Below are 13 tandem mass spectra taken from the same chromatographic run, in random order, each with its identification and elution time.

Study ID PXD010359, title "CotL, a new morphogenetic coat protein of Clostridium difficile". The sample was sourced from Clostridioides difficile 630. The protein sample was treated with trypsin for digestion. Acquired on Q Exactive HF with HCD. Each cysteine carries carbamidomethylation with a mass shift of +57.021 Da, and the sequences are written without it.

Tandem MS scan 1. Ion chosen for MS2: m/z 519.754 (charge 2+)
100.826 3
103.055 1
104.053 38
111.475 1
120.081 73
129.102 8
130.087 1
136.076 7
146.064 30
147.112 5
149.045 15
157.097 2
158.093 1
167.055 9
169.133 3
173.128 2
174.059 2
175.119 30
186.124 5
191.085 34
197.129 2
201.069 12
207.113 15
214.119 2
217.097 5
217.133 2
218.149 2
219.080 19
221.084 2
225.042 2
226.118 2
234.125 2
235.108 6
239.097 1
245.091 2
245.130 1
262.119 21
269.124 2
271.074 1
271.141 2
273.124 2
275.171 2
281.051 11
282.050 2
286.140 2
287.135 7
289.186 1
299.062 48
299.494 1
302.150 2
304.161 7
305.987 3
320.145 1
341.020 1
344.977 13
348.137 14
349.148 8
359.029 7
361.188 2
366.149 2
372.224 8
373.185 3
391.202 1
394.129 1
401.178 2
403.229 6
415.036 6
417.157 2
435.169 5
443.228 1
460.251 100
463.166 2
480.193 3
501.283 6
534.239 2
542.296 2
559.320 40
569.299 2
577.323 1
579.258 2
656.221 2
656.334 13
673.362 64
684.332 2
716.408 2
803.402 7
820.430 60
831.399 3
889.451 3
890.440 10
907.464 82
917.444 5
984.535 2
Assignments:
104.053 Imm-M
120.081 Imm-F
129.102 internal VG-CO
157.097 internal VG
158.093 y1-NH3
175.119 y1
186.124 internal NV-CO
191.085 a2
201.069 b2-H2O
207.113 internal SF-CO
214.119 internal NV
217.097 internal SF-H2O
219.080 b2
234.125 internal FN-CO
235.108 internal SF
262.119 internal FN
271.141 internal NVG
286.140 internal GVE
287.135 y2-NH3
304.161 y2
348.137 b3-H2O
349.148 internal SFN
361.188 internal FNV
366.149 b3
403.229 y3
443.228 y4-NH3
460.251 y4
463.166 b4-NH3
480.193 b4
542.296 y5-NH3
559.320 y5
579.258 b5
656.334 y6-NH3
673.362 y6
803.402 y7-NH3
820.430 y7
889.451 y8-H2O
890.440 y8-NH3
907.464 y8
Candidates, best first:
* MSFNVGVER | secure
tR = 50.9 min

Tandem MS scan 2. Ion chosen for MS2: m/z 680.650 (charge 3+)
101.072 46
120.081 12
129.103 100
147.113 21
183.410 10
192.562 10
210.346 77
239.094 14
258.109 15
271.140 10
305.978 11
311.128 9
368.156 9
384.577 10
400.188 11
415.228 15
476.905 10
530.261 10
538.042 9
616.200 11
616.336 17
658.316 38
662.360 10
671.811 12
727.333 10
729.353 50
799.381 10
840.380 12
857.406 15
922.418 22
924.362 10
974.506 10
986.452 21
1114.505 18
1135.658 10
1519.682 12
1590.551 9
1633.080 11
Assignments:
101.072 Imm-Q
129.103 y1-H2O
147.113 y1
258.109 internal GAE
271.140 b3
400.188 b4
415.228 y4
530.261 y5
658.316 y6
727.333 b7
729.353 y7
840.380 y8-NH3
857.406 y8
986.452 y9
1114.505 y11
Candidates, best first:
* AAQEQQAAQGAEQAQDNGPK | secure
tR = 20.5 min

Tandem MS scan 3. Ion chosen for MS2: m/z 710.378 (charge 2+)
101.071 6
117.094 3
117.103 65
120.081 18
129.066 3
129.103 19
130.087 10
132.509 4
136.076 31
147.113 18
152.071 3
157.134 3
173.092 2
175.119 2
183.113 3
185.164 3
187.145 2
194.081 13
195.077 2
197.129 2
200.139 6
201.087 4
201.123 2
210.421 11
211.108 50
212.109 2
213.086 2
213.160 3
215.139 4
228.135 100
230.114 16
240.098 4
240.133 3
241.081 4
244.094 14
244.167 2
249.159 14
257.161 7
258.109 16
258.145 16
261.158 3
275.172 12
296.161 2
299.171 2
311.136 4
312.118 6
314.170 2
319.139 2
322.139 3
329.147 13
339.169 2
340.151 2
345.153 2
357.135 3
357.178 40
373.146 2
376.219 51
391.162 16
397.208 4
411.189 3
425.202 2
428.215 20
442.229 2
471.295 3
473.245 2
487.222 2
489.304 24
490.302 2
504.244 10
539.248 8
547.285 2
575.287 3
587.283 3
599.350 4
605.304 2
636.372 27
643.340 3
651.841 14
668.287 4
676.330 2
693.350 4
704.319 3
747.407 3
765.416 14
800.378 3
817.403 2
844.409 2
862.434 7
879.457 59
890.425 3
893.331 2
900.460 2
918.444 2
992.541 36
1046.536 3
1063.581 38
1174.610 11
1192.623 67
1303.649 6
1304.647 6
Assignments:
101.071 Imm-Q
120.081 Imm-F
129.103 y1-H2O
130.087 y1-NH3
147.113 y1
173.092 internal EA-CO
187.145 internal LT-CO
197.129 internal LT-H2O
200.139 a2
201.087 internal EA
211.108 b2-NH3
215.139 internal LT
228.135 b2
230.114 internal TQ
240.098 internal QE-H2O
244.094 internal NE
257.161 y2-H2O
258.109 internal QE
258.145 y2-NH3
261.158 internal FL
275.172 y2
296.161 internal EAI-H2O
299.171 internal AIN
311.136 internal QEA-H2O
314.170 internal EAI
329.147 internal QEA
339.169 b3-H2O
340.151 b3-NH3
357.178 b3
376.219 y3
391.162 internal NEF
411.189 b4-NH3
428.215 b4
442.229 internal QEAI
471.295 y4-H2O
489.304 y4
504.244 internal INEF
636.372 y5
651.841 y11-H2O 2+
747.407 y6-H2O
765.416 y6
862.434 y7-NH3
879.457 y7
992.541 y8
1063.581 y9
1174.610 y10-H2O
1192.623 y10
1303.649 y11-NH3
1304.647 y11-NH3 isotope
Candidates, best first:
* VQEAINEFLTQK | secure
tR = 63.7 min

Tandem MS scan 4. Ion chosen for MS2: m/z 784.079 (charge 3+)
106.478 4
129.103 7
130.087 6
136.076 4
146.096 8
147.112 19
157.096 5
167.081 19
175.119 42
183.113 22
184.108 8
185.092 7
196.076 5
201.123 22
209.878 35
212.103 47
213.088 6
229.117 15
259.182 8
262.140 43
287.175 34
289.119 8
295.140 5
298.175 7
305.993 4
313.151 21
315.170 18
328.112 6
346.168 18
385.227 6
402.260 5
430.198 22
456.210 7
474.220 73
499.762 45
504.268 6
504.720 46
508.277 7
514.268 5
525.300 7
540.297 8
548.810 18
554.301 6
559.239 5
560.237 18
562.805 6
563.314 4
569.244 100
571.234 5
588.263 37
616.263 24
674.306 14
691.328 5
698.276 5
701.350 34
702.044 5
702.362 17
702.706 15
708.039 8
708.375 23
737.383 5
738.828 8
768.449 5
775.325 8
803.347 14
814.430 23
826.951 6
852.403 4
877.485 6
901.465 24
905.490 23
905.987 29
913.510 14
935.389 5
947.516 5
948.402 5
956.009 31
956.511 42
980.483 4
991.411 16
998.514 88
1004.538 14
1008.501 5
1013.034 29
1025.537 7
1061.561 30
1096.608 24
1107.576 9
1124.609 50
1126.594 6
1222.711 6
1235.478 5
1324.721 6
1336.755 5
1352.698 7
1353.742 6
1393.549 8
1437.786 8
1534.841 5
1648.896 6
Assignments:
129.103 y1-H2O
130.087 y1-NH3
147.112 y1
201.123 a2
229.117 b2
262.140 y2
295.140 internal PNT-H2O
298.175 a3
313.151 internal PNT
328.112 internal PDD
456.210 y4-H2O
474.220 y4
499.762 y9 2+
525.300 internal PSIIN
571.234 y5-NH3
588.263 y5
701.350 y6
708.039 y20 3+
814.430 y7
901.465 y8
905.490 y17 2+
905.987 y17 2+ isotope
956.009 y18 2+
956.511 y18 2+ isotope
998.514 y9
1013.034 y19 2+
1061.561 y20 2+
Candidates, best first:
* LDPNTGTLIRDGVPSIINPDDK | secure
tR = 79.3 min

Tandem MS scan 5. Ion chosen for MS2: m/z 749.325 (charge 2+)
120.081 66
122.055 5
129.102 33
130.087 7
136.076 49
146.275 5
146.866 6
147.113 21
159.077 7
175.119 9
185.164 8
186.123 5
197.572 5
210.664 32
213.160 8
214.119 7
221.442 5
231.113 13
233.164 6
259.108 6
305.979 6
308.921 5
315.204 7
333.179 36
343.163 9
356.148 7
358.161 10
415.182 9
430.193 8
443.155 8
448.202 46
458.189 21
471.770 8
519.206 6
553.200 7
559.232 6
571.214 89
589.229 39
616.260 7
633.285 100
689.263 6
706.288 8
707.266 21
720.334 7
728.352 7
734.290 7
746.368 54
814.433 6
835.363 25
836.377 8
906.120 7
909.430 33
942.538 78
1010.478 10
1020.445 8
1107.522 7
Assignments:
120.081 Imm-F
129.102 y1-H2O
130.087 y1-NH3
136.076 Imm-Y
147.113 y1
231.113 a2
259.108 b2
333.179 y3
430.193 y4-H2O
448.202 y4
559.232 y5-NH3
571.214 b5-H2O
589.229 b5
616.260 y6-NH3
633.285 y6
728.352 y7-H2O
746.368 y7
909.430 y8
1010.478 y9
Candidates, best first:
* [-17.0265]-QFDNTYIGQDGEK | secure
tR = 61.2 min

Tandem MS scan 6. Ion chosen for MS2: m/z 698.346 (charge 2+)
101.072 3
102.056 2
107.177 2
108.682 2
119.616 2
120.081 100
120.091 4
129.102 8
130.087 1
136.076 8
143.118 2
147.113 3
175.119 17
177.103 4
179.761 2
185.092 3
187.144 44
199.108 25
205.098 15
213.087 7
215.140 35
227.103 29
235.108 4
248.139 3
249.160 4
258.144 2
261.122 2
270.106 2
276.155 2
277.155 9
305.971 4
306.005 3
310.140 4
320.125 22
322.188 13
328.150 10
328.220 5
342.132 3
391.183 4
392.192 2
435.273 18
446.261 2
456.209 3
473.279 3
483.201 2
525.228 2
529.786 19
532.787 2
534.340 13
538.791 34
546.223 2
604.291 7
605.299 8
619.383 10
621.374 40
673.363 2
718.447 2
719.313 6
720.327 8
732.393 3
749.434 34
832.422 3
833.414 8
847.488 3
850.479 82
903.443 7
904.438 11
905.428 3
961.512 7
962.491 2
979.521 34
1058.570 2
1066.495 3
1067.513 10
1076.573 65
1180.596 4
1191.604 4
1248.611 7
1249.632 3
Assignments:
101.072 Imm-Q
102.056 Imm-E
120.081 Imm-F
175.119 y1
177.103 a2
185.092 internal DP-CO
199.108 internal PE-CO
205.098 b2
213.087 internal DP
227.103 internal PE
270.106 internal GDP
310.140 internal PET-H2O
320.125 b3
322.188 y2
328.150 internal PET
342.132 internal DPE
435.273 y3
456.209 internal PETQ
529.786 y9-H2O 2+
534.340 y4
538.791 y9 2+
546.223 b5
621.374 y5
749.434 y6
850.479 y7
961.512 y8-H2O
962.491 y8-NH3
979.521 y8
1058.570 y9-H2O
1076.573 y9
1191.604 y10
Candidates, best first:
* FGDPETQSVLFR | secure
tR = 66.5 min

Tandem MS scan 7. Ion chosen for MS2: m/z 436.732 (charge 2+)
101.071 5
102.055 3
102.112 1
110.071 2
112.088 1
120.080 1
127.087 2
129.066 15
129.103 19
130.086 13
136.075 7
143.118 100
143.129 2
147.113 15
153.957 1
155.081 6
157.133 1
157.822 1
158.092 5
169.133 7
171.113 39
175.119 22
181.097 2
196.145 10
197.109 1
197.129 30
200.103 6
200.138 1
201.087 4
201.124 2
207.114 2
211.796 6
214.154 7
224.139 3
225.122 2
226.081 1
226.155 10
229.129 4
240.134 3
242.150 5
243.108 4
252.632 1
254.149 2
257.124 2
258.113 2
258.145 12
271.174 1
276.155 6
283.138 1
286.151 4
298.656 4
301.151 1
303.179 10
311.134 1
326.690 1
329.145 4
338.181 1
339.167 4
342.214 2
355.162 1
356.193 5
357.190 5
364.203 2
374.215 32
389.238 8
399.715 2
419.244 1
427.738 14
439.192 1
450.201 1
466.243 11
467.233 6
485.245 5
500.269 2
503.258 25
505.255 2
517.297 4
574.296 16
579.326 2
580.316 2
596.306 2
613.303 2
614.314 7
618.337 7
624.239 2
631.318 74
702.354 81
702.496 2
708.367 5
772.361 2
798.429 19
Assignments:
101.071 internal AG-CO
102.055 Imm-E
112.088 Imm-R-NH3
129.066 internal AG
143.118 a2
158.092 y1-NH3
171.113 b2
175.119 y1
200.103 internal AGA
201.087 internal AE
214.154 a3
224.139 b3-H2O
229.129 y2-NH3
242.150 b3
286.151 y3-NH3
303.179 y3
329.145 internal AGAE
357.190 y4-NH3
374.215 y4
485.245 y5-H2O
503.258 y5
574.296 y6
613.303 y7-H2O
631.318 y7
702.354 y8
Candidates, best first:
* GLAGAEAGAR | secure
tR = 19.0 min

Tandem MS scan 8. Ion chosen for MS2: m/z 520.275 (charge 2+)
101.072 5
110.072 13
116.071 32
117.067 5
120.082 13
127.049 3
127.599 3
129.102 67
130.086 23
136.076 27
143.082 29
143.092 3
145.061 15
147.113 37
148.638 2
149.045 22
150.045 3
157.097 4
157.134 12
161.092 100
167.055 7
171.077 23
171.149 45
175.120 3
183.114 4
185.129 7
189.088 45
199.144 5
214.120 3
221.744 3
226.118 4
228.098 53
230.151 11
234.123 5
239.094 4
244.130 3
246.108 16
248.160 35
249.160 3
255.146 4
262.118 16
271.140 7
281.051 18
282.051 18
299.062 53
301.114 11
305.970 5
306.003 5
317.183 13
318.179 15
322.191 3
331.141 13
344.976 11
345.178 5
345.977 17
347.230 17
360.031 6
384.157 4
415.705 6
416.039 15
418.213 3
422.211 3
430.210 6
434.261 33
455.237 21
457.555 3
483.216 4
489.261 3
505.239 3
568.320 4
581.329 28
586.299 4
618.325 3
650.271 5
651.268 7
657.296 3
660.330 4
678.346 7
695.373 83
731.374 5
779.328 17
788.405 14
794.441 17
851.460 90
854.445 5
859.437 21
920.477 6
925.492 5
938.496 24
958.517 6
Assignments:
117.067 internal SG-CO
120.082 Imm-F
127.049 internal SG-H2O
129.102 y1-H2O
130.086 y1-NH3
145.061 internal SG
147.113 y1
157.097 internal GV
161.092 a2
171.077 b2-H2O
189.088 b2
214.120 internal VN
226.118 internal SGV-H2O
228.098 b3-H2O
230.151 y2-H2O
234.123 internal NF-CO
244.130 internal SGV
246.108 b3
248.160 y2
262.118 internal NF
271.140 internal GVN
317.183 a4
345.178 b4
347.230 y3
434.261 y4
581.329 y5
678.346 y6-NH3
695.373 y6
794.441 y7
851.460 y8
920.477 y9-H2O
938.496 y9
Candidates, best first:
* TSGVNFSVTK | secure
tR = 39.0 min

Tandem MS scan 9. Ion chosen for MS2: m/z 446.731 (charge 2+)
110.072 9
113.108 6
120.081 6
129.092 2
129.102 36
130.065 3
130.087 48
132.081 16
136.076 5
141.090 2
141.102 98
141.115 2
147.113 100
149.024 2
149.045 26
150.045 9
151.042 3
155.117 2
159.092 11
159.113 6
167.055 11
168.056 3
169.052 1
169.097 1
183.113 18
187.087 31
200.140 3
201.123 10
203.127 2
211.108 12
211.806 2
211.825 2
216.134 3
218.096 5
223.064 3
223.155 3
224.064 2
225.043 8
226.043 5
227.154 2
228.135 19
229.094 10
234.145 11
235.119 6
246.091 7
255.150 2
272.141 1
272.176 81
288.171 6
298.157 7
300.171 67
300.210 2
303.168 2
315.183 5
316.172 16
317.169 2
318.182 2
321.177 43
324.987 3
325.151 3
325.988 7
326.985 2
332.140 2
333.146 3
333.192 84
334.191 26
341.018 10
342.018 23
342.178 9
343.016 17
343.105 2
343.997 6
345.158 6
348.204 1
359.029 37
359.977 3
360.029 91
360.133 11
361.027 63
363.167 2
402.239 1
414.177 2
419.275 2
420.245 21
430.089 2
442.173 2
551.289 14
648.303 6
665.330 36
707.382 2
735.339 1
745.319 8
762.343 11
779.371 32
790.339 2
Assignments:
129.102 y1-H2O
130.087 y1-NH3
147.113 y1
200.140 a2
211.108 b2-NH3
216.134 y2-H2O
228.135 b2
234.145 y2
303.168 y3-H2O
321.177 y3
325.151 b3-NH3
342.178 b3
345.158 internal NMV
360.133 internal NNM
402.239 y4-H2O
420.245 y4
551.289 y5
648.303 y6-NH3
665.330 y6
762.343 y7-NH3
779.371 y7
Candidates, best first:
* LNNMVSSK | secure
tR = 19.7 min

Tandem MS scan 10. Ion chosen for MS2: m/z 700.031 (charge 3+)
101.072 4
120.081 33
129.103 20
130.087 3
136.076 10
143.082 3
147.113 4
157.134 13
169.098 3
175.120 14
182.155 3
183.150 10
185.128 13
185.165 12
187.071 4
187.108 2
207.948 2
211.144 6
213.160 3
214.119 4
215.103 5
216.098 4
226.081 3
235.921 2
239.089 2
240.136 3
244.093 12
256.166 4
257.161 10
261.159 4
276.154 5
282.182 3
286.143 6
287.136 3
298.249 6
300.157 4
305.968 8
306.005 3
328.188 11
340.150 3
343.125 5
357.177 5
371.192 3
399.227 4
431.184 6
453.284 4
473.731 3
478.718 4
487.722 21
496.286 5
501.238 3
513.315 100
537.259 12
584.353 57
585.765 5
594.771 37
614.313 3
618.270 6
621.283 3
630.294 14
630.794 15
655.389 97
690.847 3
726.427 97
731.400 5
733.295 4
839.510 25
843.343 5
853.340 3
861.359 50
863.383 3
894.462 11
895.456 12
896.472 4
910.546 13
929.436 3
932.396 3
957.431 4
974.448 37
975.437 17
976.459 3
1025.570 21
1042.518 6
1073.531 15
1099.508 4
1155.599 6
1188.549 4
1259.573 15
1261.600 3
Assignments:
101.072 Imm-Q
143.082 internal AA
157.134 internal AL-CO
169.098 internal AP
175.120 y1
183.150 internal PI-CO
185.128 internal AL
185.165 internal LV-CO
187.071 internal DA
187.108 internal VD-CO
211.144 internal PI
213.160 internal LV
214.119 internal AAA
215.103 internal VD
216.098 internal DQ-CO
240.136 internal AAP
244.093 internal DQ
256.166 internal ALA
257.161 y5 2+
282.182 internal API
300.157 internal DAL
328.188 internal LVD
343.125 b4-H2O
357.177 internal DQL
371.192 internal DALA
399.227 internal LVDA
431.184 b8 2+
478.718 b9-H2O 2+
487.722 b9 2+
496.286 y5-NH3
513.315 y5
537.259 b10 2+
584.353 y6
585.765 b11-H2O 2+
594.771 b11 2+
618.270 b6
621.283 b12-H2O 2+
630.294 b12 2+
630.794 b12 2+ isotope
655.389 y7
726.427 y8
733.295 b7
839.510 y9
843.343 b8-H2O
861.359 b8
910.546 y10
957.431 b9-NH3
974.448 b9
1025.570 y11
1073.531 b10
1188.549 b11
1259.573 b12
Candidates, best first:
* DGSTKEDQLVDALAAAPIAGR | secure
tR = 78.8 min

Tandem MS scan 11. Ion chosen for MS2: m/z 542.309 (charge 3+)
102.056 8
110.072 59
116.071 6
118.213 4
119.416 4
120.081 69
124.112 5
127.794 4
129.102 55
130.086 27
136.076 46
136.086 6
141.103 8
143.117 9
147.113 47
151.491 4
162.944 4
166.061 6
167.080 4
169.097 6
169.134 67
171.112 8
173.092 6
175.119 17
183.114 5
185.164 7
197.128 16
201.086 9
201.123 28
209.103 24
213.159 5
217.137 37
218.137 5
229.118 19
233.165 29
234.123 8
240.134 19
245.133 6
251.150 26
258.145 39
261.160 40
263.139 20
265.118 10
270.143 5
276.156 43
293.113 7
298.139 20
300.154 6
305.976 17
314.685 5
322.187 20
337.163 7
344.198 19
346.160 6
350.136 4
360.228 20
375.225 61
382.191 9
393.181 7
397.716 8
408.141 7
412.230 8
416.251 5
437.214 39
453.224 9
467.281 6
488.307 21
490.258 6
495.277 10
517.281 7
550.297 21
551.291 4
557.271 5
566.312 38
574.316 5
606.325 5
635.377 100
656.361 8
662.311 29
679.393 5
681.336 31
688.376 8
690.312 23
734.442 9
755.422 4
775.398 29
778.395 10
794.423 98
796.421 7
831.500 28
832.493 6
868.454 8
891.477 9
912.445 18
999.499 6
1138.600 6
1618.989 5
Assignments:
102.056 Imm-E
110.072 Imm-H
120.081 Imm-F
129.102 y1-H2O
130.086 y1-NH3
147.113 y1
169.134 internal PV-CO
185.164 internal IV-CO
197.128 internal PV
201.123 internal LD-CO
209.103 internal HA
213.159 internal IV
217.137 a2
229.118 internal LD
233.165 internal FI-CO
245.133 b2
251.150 internal IH
258.145 y2-H2O
261.160 internal FI
276.156 y2
300.154 internal ALD
322.187 internal IHA
344.198 internal PVF
360.228 internal VFI
375.225 y3
382.191 internal MIH
397.716 b7 2+
416.251 y7 2+
437.214 internal HALD
467.281 a4
488.307 y4
495.277 b4
566.312 b5
635.377 y5
679.393 b6
734.442 y6
794.423 b7
831.500 y7
891.477 b8
Candidates, best first:
* IMIHALDPVFIVEK | secure
tR = 86.5 min

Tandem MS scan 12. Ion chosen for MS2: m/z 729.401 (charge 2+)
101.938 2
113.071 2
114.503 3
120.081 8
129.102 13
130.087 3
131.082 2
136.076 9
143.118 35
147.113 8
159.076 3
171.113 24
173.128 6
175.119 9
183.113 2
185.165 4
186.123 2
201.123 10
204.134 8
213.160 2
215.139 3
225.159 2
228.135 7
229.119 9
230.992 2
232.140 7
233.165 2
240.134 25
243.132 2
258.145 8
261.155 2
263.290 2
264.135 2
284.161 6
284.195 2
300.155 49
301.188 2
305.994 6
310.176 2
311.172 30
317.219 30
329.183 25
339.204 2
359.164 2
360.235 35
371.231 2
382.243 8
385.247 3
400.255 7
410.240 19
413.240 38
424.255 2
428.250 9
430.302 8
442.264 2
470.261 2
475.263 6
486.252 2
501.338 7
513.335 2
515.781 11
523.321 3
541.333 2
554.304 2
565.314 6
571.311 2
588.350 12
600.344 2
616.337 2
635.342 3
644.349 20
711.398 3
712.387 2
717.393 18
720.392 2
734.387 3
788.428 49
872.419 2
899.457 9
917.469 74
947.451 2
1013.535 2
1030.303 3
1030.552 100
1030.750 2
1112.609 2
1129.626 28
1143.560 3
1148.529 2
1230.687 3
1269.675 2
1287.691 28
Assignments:
131.082 internal GT-CO
143.118 a2
159.076 internal GT
171.113 b2
173.128 internal TV-CO
175.119 y1
183.113 internal TV-H2O
185.165 internal VI-CO
186.123 internal KG
201.123 internal TV
213.160 internal VI
215.139 internal IE-CO
228.135 b3
229.119 internal LD
232.140 y2
240.134 internal VGT-H2O
243.132 internal IE
258.145 internal VGT
301.188 a4
311.172 b4-H2O
329.183 b4
360.235 y3
371.231 internal GTVI
400.255 a5
410.240 b5-H2O
413.240 internal VIEA
428.250 b5
475.263 y4
515.781 y9 2+
523.321 b6-H2O
541.333 b6
565.314 y10 2+
588.350 y5
635.342 y12-H2O 2+
644.349 y12 2+
717.393 y6
720.392 prec-H2O 2+
788.428 y7
899.457 y8-H2O
917.469 y8
1013.535 y9-NH3
1030.552 y9
1129.626 y10
1269.675 y12-H2O
1287.691 y12
Candidates, best first:
* AVGTVIEAELDKGR | secure
tR = 53.5 min

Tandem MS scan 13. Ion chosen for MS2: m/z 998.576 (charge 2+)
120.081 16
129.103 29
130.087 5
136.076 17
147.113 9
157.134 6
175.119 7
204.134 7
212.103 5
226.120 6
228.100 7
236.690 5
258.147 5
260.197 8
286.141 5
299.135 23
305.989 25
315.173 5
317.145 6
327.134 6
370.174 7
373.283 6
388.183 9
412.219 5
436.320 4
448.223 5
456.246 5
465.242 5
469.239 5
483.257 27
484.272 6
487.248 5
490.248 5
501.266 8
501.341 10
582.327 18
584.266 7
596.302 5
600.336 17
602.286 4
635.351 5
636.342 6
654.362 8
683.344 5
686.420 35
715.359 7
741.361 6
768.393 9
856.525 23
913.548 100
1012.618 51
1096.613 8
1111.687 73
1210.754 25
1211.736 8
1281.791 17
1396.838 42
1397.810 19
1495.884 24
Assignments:
129.103 y1-H2O
130.087 y1-NH3
147.113 y1
157.134 a2
258.147 internal LSG
260.197 y2
286.141 internal AVD
317.145 internal SGTA
373.283 y3
412.219 b5-H2O
483.257 b6-H2O
501.266 b6
501.341 y5
582.327 b7-H2O
600.336 b7
686.420 y7
715.359 b8
768.393 b9-H2O
856.525 y9
913.548 y10
1012.618 y11
1111.687 y12
1210.754 y13
1281.791 y14
1495.884 y16
Candidates, best first:
* ALSGTAVDAVVVGGIGQGAIIK | secure
tR = 88.3 min